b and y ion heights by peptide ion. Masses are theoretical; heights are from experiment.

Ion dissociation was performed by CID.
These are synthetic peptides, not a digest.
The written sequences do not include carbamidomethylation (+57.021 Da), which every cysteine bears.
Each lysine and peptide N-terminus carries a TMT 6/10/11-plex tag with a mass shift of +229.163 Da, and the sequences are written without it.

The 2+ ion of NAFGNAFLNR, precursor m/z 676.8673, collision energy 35
289.16 6 y2
344.21 62 b1
367.70 11 y6++
402.25 7 y3
415.25 50 b2
549.31 16 y4
562.32 49 b3
619.34 16 b4
620.35 19 y5
733.38 44 b5
734.39 20 y6
791.42 75 y7
804.42 96 b6
938.48 97 y8
951.49 100 b7
1009.52 88 y9
1064.57 58 b8
1178.62 59 b9

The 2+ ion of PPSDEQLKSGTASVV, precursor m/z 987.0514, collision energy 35
511.31 3 b3
626.33 61 b4
677.39 22 b8++
720.91 9 b9++
749.42 9 b10++
755.38 13 b5
799.94 27 b11++
823.94 1 y14++
835.46 32 b12++
878.98 100 b13++
883.44 10 b6
928.51 60 b14++
977.58 8 y8
996.52 6 b7
1090.67 5 y9
1218.73 6 y10
1347.77 38 y11
1353.78 6 b8
1440.81 2 b9
1462.80 2 y12
1549.83 1 y13
1598.88 1 b11
1646.88 7 y14

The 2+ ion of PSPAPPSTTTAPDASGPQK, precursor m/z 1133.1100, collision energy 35
376.28 9 y1
414.26 15 b2
504.33 2 y2
511.31 2 b3
582.34 53 b4
601.39 15 y3
658.41 23 y4
679.40 3 b5
745.44 18 y5
816.48 100 y6
842.44 41 y15++
863.48 7 b7
926.49 4 y17++
931.50 3 y7
964.53 10 b8
1028.56 85 y8
1065.58 9 b9
1099.59 20 y9
1166.63 13 b10
1200.64 11 y10
1237.66 41 b11
1301.69 14 y11
1402.74 9 y12
1449.74 62 b13
1489.77 7 y13
1520.78 8 b14
1586.82 9 y14
1607.81 10 b15
1664.83 8 b16
1683.88 59 y15
1754.91 3 y16
1851.96 16 y17
1889.94 6 b18
1939.00 2 y18

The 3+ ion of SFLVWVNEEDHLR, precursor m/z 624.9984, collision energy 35
213.13 1 y3++
270.65 1 y4++
288.20 4 y2
335.17 1 y5++
399.69 2 y6++
425.26 11 y3
456.71 19 y7++
464.27 3 b2
506.25 23 y8++
540.29 12 y4
577.35 28 b3
599.29 28 y9++
648.82 3 y10++
669.33 25 y5
676.42 100 b4
705.36 1 y11++
793.40 11 b11++
798.37 18 y6
849.94 11 b12++
862.50 54 b5
912.42 66 y7
961.57 13 b6
1011.49 17 y8
1075.61 2 b7
1197.56 4 y9
1448.73 1 b10

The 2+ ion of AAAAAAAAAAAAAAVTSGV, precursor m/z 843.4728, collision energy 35
363.19 12 y4
462.26 12 y5
514.32 25 b4
533.29 25 y6
585.36 12 b5
604.33 38 y7
656.39 25 b6
675.37 50 y8
727.43 75 b7
746.40 87 y9
798.47 63 b8
817.44 75 y10
869.50 75 b9
888.48 38 y11
940.54 100 b10
959.52 38 y12
1011.58 87 b11
1030.55 12 y13
1082.62 87 b12
1153.65 50 b13
1224.69 38 b14
1323.76 25 b15

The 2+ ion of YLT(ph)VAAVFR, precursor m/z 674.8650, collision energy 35
322.19 11 y2
421.26 17 y3
478.75 3 y8++
492.29 9 y4
563.33 33 y5
662.40 100 y6
687.33 4 b3
786.40 4 b4
843.41 4 y7
857.44 21 b5
928.47 19 b6
956.50 5 y8
1027.54 17 b7
1174.61 8 b8

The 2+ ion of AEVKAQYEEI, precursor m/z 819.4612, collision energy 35
301.21 3 b1
430.25 12 b2
479.31 6 b5++
529.32 11 b3
543.34 28 b6++
624.87 28 b7++
689.39 77 b8++
753.91 100 b9++
886.58 6 b4
957.61 4 b5
1085.67 5 b6
1109.60 7 y7
1208.67 7 y8
1248.74 1 b7
1337.71 4 y9
1377.78 1 b8

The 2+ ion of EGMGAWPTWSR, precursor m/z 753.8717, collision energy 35
262.15 2 y2
359.21 26 b1
416.23 17 b2
416.71 3 y6++
448.23 5 y3
546.26 3 y9++
547.27 23 b3
549.28 4 y4
574.77 1 y10++
604.30 26 b4
646.33 56 y5
675.33 78 b5
832.41 32 y6
861.41 100 b6
903.45 12 y7
958.47 4 b7
960.47 40 y8
1059.51 22 b8
1091.51 9 y9
1148.53 53 y10
1245.59 6 b9
1332.62 15 b10

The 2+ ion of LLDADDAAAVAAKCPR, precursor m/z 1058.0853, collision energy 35
343.25 13 b1
432.20 5 y3
456.34 13 b2
551.32 1 y8++
571.37 72 b3
586.84 3 y9++
622.36 25 y10++
642.40 8 b4
679.87 27 y11++
737.39 3 y12++
757.43 49 b5
772.91 56 y13++
789.46 11 y4
830.42 7 y14++
842.49 8 b13++
860.50 19 y5
872.46 92 b6
886.96 5 y15++
922.50 9 b14++
931.53 40 y6
943.49 28 b7
971.03 12 b15++
1014.53 32 b8
1030.60 100 y7
1085.57 23 b9
1101.64 25 y8
1172.68 25 y9
1184.64 20 b10
1243.71 97 y10
1255.67 9 b11
1326.71 5 b12
1358.74 53 y11
1473.77 11 y12
1544.81 47 y13
1659.83 15 y14
1683.97 5 b13
1772.92 12 y15
1844.00 1 b14
1941.05 4 b15

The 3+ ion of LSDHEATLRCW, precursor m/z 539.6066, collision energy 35
205.10 4 y1
341.69 48 b4++
343.25 3 b1
365.13 5 y2
406.21 100 b5++
430.29 4 b2
441.73 40 b6++
468.22 3 y7++
492.25 11 b7++
521.23 24 y3
545.31 31 b3
548.80 2 b8++
594.27 3 y9++
626.85 14 b9++
634.31 17 y4
637.78 2 y10++
682.37 17 b4
706.86 15 b10++
735.36 38 y5
806.40 54 y6
935.44 15 y7

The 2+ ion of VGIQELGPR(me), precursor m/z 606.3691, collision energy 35
189.13 12 y1
228.65 2 y4++
286.19 5 y2
329.24 29 b1
343.21 8 y3
386.26 11 b2
442.25 2 y8++
456.29 66 y4
499.34 23 b3
585.34 100 y5
627.40 19 b4
713.39 12 y6
756.45 80 b5
826.48 5 y7
869.53 32 b6
883.50 59 y8
926.55 40 b7
1023.60 19 b8

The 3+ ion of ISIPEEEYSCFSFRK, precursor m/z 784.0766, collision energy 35
340.23 1 y3++
343.25 19 b1
376.28 38 y1
383.74 1 y4++
430.29 36 b2
457.28 6 y5++
532.38 3 y2
537.29 4 y6++
543.37 39 b3
580.81 4 y7++
640.42 2 b4
662.34 34 y8++
679.45 3 y3
726.86 20 y9++
766.48 60 y4
769.47 26 b5
791.38 13 y10++
855.90 1 y11++
898.51 13 b6
904.43 100 y12++
913.55 4 y5
960.97 18 y13++
987.98 28 b14++
1004.49 90 y14++
1027.55 23 b7
1073.58 5 y6
1160.61 7 y7
1190.61 6 b8
1277.65 3 b9
1323.67 3 y8
1437.68 1 b10
1452.71 1 y9
1807.85 6 y12